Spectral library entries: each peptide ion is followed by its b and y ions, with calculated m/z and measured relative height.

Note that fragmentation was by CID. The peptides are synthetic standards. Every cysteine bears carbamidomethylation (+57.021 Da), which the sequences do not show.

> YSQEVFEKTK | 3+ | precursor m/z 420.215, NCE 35
BEGIN PEAKS
147.113 / 1 <y1>
188.631 / 1 <y3(2+)>
248.160 / 1 <y2>
251.103 / 12 <b2>
253.153 / 1 <y4(2+)>
326.687 / 10 <y5(2+)>
376.221 / 15 <y6(2+)>
376.255 / 15 <y3>
379.161 / 1 <b3>
440.742 / 8 <y7(2+)>
504.772 / 60 <y8(2+)>
505.298 / 60 <y4>
506.243 / 2 <b8(2+)>
508.204 / 8 <b4>
548.288 / 100 <y9(2+)>
556.767 / 2 <b9(2+)>
607.272 / 3 <b5>
652.366 / 8 <y5>
751.435 / 1 <y6>
754.341 / 1 <b6>
880.477 / 1 <y7>
883.383 / 1 <b7>
1011.478 / 1 <b8>
END PEAKS

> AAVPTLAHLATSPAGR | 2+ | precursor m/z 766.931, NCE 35
BEGIN PEAKS
232.140 / 1 <y2>
242.150 / 1 <b3>
303.178 / 1 <y3>
339.203 / 1 <b4>
381.219 / 1 <b8(2+)>
400.230 / 5 <y4>
440.250 / 1 <b5>
455.249 / 1 <y9(2+)>
473.279 / 1 <b10(2+)>
487.262 / 5 <y5>
490.767 / 1 <y10(2+)>
523.803 / 1 <b11(2+)>
547.309 / 2 <y11(2+)>
553.334 / 2 <b6>
588.310 / 7 <y6>
624.372 / 3 <b7>
646.359 / 100 <y13(2+)>
651.364 / 1 <b14(2+)>
659.347 / 17 <y7>
695.894 / 13 <y14(2+)>
731.412 / 2 <y15(2+)>
761.430 / 1 <b8>
772.431 / 7 <y8>
874.515 / 9 <b9>
909.490 / 20 <y9>
945.552 / 5 <b10>
980.527 / 14 <y10>
1046.599 / 3 <b11>
1093.611 / 3 <y11>
1133.631 / 2 <b12>
1194.659 / 2 <y12>
1230.684 / 1 <b13>
1291.712 / 13 <y13>
1301.721 / 1 <b14>
1358.743 / 1 <b15>
1390.780 / 1 <y14>
END PEAKS

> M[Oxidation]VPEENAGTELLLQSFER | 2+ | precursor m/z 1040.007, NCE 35
BEGIN PEAKS
451.230 / 1 <y3>
473.206 / 1 <b4>
538.262 / 10 <y4>
567.811 / 1 <y9(2+)>
602.249 / 2 <b5>
666.321 / 14 <y5>
682.364 / 1 <y12(2+)>
716.292 / 1 <b6>
739.386 / 1 <y13(2+)>
779.405 / 13 <y6>
787.329 / 4 <b7>
868.429 / 1 <y15(2+)>
892.489 / 11 <y7>
916.955 / 100 <y16(2+)>
945.398 / 1 <b9>
966.489 / 1 <y17(2+)>
1005.573 / 10 <y8>
1074.441 / 3 <b10>
1134.615 / 6 <y9>
1187.525 / 3 <b11>
1235.663 / 1 <y10>
1292.684 / 12 <y11>
1300.609 / 8 <b12>
1363.722 / 4 <y12>
1413.693 / 8 <b13>
1477.765 / 9 <y13>
1541.752 / 7 <b14>
1606.807 / 2 <y14>
1628.784 / 2 <b15>
1735.850 / 1 <y15>
1775.852 / 1 <b16>
1832.902 / 9 <y16>
1904.895 / 2 <b17>
END PEAKS

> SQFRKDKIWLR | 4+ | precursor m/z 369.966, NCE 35
BEGIN PEAKS
144.605 / 1 <y2(2+)>
175.119 / 1 <y1>
216.098 / 5 <b2>
216.459 / 5 <b5(3+)>
237.645 / 1 <y3(2+)>
254.801 / 1 <b6(3+)>
260.137 / 1 <b4(2+)>
277.501 / 1 <y6(3+)>
288.203 / 4 <y2>
294.187 / 2 <y4(2+)>
297.500 / 1 <b7(3+)>
320.199 / 1 <y7(3+)>
324.185 / 1 <b5(2+)>
335.194 / 1 <b8(3+)>
358.234 / 3 <y5(2+)>
363.166 / 1 <b3>
381.698 / 1 <b6(2+)>
397.221 / 1 <b9(3+)>
415.748 / 9 <y6(2+)>
421.256 / 100 <y9(3+)>
434.915 / 1 <b10(3+)>
445.746 / 4 <b7(2+)>
463.942 / 11 <y10(3+)>
474.282 / 8 <y3>
479.795 / 1 <y7(2+)>
502.288 / 1 <b8(2+)>
557.846 / 1 <y8(2+)>
587.366 / 2 <y4>
595.327 / 1 <b9(2+)>
631.380 / 1 <y9(2+)>
647.362 / 1 <b5>
651.870 / 1 <b10(2+)>
715.461 / 1 <y5>
762.389 / 1 <b6>
830.488 / 1 <y6>
END PEAKS

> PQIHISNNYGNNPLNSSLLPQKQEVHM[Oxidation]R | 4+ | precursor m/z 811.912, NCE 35
BEGIN PEAKS
226.119 / 1 <b2>
272.466 / 1 <y6(3+)>
295.176 / 1 <b5(2+)>
322.154 / 1 <y2>
339.203 / 1 <b3>
344.166 / 1 <y5(2+)>
357.850 / 1 <y8(3+)>
390.201 / 1 <y9(3+)>
408.195 / 1 <y6(2+)>
427.896 / 1 <y10(3+)>
452.735 / 5 <b8(2+)>
459.213 / 1 <y3>
472.243 / 1 <y7(2+)>
476.262 / 3 <b4>
494.601 / 1 <y12(3+)>
534.267 / 5 <b9(2+)>
536.272 / 1 <y8(2+)>
558.282 / 2 <y4>
561.626 / 2 <y14(3+)>
562.778 / 3 <b10(2+)>
584.798 / 9 <y9(2+)>
589.346 / 6 <b5>
599.321 / 1 <y15(3+)>
619.799 / 12 <b11(2+)>
631.672 / 18 <y16(3+)>
641.340 / 5 <y10(2+)>
669.686 / 12 <y17(3+)>
676.821 / 33 <b12(2+)>
687.324 / 1 <y5>
697.882 / 3 <y11(2+)>
707.701 / 5 <y18(3+)>
725.347 / 4 <b13(2+)>
726.708 / 5 <y19(3+)>
741.398 / 12 <y12(2+)>
781.062 / 4 <y20(3+)>
781.889 / 7 <b14(2+)>
784.914 / 20 <y13(2+)>
790.421 / 5 <b7>
815.383 / 1 <y6>
819.076 / 1 <y21(3+)>
838.911 / 3 <b15(2+)>
841.936 / 30 <y14(2+)>
853.442 / 1 <b23(3+)>
857.091 / 3 <y22(3+)>
882.427 / 3 <b16(2+)>
886.101 / 9 <y23(3+)>
898.478 / 11 <y15(2+)>
904.464 / 6 <b8>
923.796 / 3 <y24(3+)>
925.943 / 6 <b17(2+)>
929.479 / 1 <b25(3+)>
943.478 / 1 <y7>
947.004 / 100 <y16(2+)>
969.482 / 5 <y25(3+)>
982.485 / 2 <b18(2+)>
1004.026 / 9 <y17(2+)>
1007.177 / 5 <y26(3+)>
1039.027 / 3 <b19(2+)>
1061.047 / 10 <y18(2+)>
1067.527 / 6 <b9>
1071.536 / 1 <y8>
1087.553 / 3 <b20(2+)>
1089.558 / 33 <y19(2+)>
1124.548 / 4 <b10>
1168.589 / 3 <y9>
1171.089 / 2 <y20(2+)>
1215.630 / 1 <b22(2+)>
1238.591 / 3 <b11>
1279.659 / 1 <b23(2+)>
1281.673 / 1 <y10>
1328.648 / 1 <y23(2+)>
1344.180 / 1 <b24(2+)>
1352.634 / 5 <b12>
1449.687 / 1 <b13>
1481.789 / 1 <y12>
1676.814 / 1 <b15>
1850.878 / 1 <b17>
END PEAKS

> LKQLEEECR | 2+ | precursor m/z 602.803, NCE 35
BEGIN PEAKS
175.119 / 1 <y1>
242.168 / 22 <b4(2+)>
242.186 / 22 <b2>
335.150 / 22 <y2>
361.642 / 1 <y5(2+)>
370.245 / 22 <b3>
371.211 / 6 <b6(2+)>
418.184 / 1 <y6(2+)>
464.192 / 14 <y3>
482.214 / 4 <y7(2+)>
483.329 / 12 <b4>
515.747 / 1 <b8(2+)>
546.261 / 34 <y8(2+)>
593.235 / 39 <y4>
612.372 / 8 <b5>
722.277 / 38 <y5>
741.414 / 5 <b6>
835.361 / 59 <y6>
870.457 / 11 <b7>
963.420 / 100 <y7>
1030.487 / 3 <b8>
1091.515 / 1 <y8>
END PEAKS

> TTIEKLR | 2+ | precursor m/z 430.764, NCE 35
BEGIN PEAKS
175.119 / 23 <y1>
203.103 / 22 <b2>
273.174 / 1 <y4(2+)>
287.166 / 1 <b5(2+)>
288.203 / 14 <y2>
316.187 / 2 <b3>
329.716 / 100 <y5(2+)>
380.240 / 39 <y6(2+)>
416.298 / 39 <y3>
445.229 / 6 <b4>
545.341 / 78 <y4>
573.324 / 2 <b5>
658.425 / 100 <y5>
686.408 / 7 <b6>
759.472 / 2 <y6>
END PEAKS

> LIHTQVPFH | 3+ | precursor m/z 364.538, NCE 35
BEGIN PEAKS
152.076 / 1 <y2(2+)>
156.077 / 10 <y1>
200.603 / 19 <y3(2+)>
227.175 / 2 <b2>
233.145 / 1 <b4(2+)>
250.137 / 2 <y4(2+)>
297.174 / 14 <b5(2+)>
303.145 / 3 <y2>
314.166 / 1 <y5(2+)>
346.708 / 40 <b6(2+)>
364.234 / 1 <b3>
364.690 / 1 <y6(2+)>
395.235 / 3 <b7(2+)>
400.198 / 100 <y3>
433.219 / 8 <y7(2+)>
465.282 / 1 <b4>
468.769 / 1 <b8(2+)>
489.761 / 28 <y8(2+)>
499.266 / 11 <y4>
593.341 / 26 <b5>
627.325 / 1 <y5>
692.409 / 4 <b6>
728.373 / 1 <y6>
789.462 / 1 <b7>
END PEAKS

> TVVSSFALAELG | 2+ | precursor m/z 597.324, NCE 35
BEGIN PEAKS
189.123 / 14 <y2>
201.123 / 9 <b2>
300.192 / 17 <b3>
318.166 / 20 <y3>
387.224 / 5 <b4>
389.203 / 59 <y4>
474.256 / 10 <b5>
502.287 / 100 <y5>
573.324 / 35 <y6>
621.324 / 14 <b6>
692.361 / 30 <b7>
720.393 / 24 <y7>
805.445 / 70 <b8>
807.425 / 15 <y8>
876.483 / 43 <b9>
894.457 / 21 <y9>
993.525 / 7 <y10>
1005.525 / 95 <b10>
END PEAKS

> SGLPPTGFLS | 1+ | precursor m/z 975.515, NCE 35
BEGIN PEAKS
355.198 / 1 <b4>
366.202 / 1 <y3>
452.250 / 1 <b5>
524.271 / 1 <y5>
553.298 / 1 <b6>
610.320 / 3 <b7>
621.324 / 3 <y6>
718.377 / 100 <y7>
757.388 / 20 <b8>
831.461 / 4 <y8>
870.472 / 48 <b9>
888.483 / 1 <y9>
END PEAKS

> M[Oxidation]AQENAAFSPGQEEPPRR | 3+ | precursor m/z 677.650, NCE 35
BEGIN PEAKS
219.080 / 7 <b2>
263.166 / 17 <y4(2+)>
327.688 / 2 <y5(2+)>
331.220 / 1 <y2>
347.138 / 12 <b3>
392.209 / 1 <y6(2+)>
428.273 / 1 <y3>
456.238 / 1 <y7(2+)>
476.181 / 9 <b4>
484.749 / 2 <y8(2+)>
525.326 / 12 <y4>
533.275 / 28 <y9(2+)>
576.791 / 54 <y10(2+)>
590.224 / 6 <b5>
650.326 / 100 <y11(2+)>
654.368 / 6 <y5>
661.261 / 10 <b6>
685.844 / 41 <y12(2+)>
721.363 / 40 <y13(2+)>
732.298 / 4 <b7>
783.411 / 1 <y6>
879.367 / 4 <b8>
911.469 / 2 <y7>
928.915 / 2 <b17(2+)>
966.399 / 3 <b9>
968.491 / 1 <y8>
1065.544 / 1 <y9>
1120.473 / 1 <b11>
1152.576 / 1 <y10>
1248.531 / 1 <b12>
1370.681 / 1 <y12>
1377.574 / 1 <b13>
1441.718 / 1 <y13>
1506.617 / 3 <b14>
END PEAKS

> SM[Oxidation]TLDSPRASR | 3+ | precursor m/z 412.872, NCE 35
BEGIN PEAKS
167.098 / 1 <y3(2+)>
175.119 / 1 <y1>
235.075 / 10 <b2>
245.148 / 1 <y4(2+)>
262.151 / 1 <y2>
293.675 / 1 <y5(2+)>
333.188 / 1 <y3>
336.122 / 3 <b3>
337.191 / 23 <y6(2+)>
394.704 / 10 <y7(2+)>
449.206 / 1 <b4>
451.246 / 15 <y8(2+)>
452.713 / 1 <b8(2+)>
488.232 / 1 <b9(2+)>
501.770 / 100 <y9(2+)>
531.748 / 1 <b10(2+)>
564.233 / 3 <b5>
575.288 / 1 <y10(2+)>
586.342 / 1 <y5>
651.265 / 1 <b6>
673.374 / 1 <y6>
788.401 / 1 <y7>
END PEAKS